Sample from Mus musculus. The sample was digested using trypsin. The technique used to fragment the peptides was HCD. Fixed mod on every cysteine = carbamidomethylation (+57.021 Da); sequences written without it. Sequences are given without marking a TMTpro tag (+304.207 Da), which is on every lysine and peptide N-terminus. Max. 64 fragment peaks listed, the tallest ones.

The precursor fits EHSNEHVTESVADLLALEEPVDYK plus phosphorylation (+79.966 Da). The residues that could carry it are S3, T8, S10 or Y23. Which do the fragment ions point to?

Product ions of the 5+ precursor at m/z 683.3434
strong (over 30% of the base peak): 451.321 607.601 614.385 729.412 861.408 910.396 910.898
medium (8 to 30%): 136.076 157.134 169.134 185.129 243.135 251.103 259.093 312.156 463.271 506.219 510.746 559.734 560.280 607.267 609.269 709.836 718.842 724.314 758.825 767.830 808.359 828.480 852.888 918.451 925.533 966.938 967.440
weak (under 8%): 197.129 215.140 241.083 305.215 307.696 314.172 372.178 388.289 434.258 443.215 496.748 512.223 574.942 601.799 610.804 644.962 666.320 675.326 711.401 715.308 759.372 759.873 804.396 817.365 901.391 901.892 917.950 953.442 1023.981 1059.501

Modification at S3 explains b6++ at 559.734 and b7++ at 609.269; modification at T8 does not. Fits S3, not S10: b6++ at 559.734, b7++ at 609.269 and b9++ at 724.314. S3, not Y23, is consistent with y2+ at 614.385, y3+ at 729.412 and b13++ at 910.396. The site is S3, and the peptide is written EHS(ph)NEHVTESVADLLALEEPVDYK.

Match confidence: 0.99
Peak labels:
136.076  immonium Y
157.134  internal-LA-CO
169.134  internal-PV-CO
185.129  internal-LA
197.129  internal-PV
215.140  internal-LE-CO
241.083  internal-EE-H2O
243.135  internal-LE
259.093  internal-EE
305.215  cleaved tag
307.696  y2++
312.156  internal-PVD
314.172  internal-ALE
372.178  internal-LEE
434.258  b1+
443.215  internal-ALEE
451.321  y1+
463.271  y5++
510.746  b6-H3PO4++
512.223  b10+++
559.734  b6++
560.280  b7-H3PO4++
607.267  b13+++
607.601  b13+++ 13C
609.269  b7++
610.804  b8-H3PO4++
614.385  y2+
644.962  b14+++
675.326  b9-H3PO4++
711.401  y3-H2O+
715.308  b9-H2O++
718.842  b10-H3PO4++
724.314  b9++
729.412  y3+
758.825  b10-H2O++
767.830  b10++
808.359  b11-H2O++
817.365  b11++
828.480  y4+
852.888  b12++
861.408  b13-H3PO4++
901.391  b13-H2O++
901.892  b13-NH3++
910.396  b13++
910.898  b13++ 13C
917.950  b14-H3PO4++
918.451  b14-H3PO4++ 13C
925.533  y5+
966.938  b14++
967.440  b14++ 13C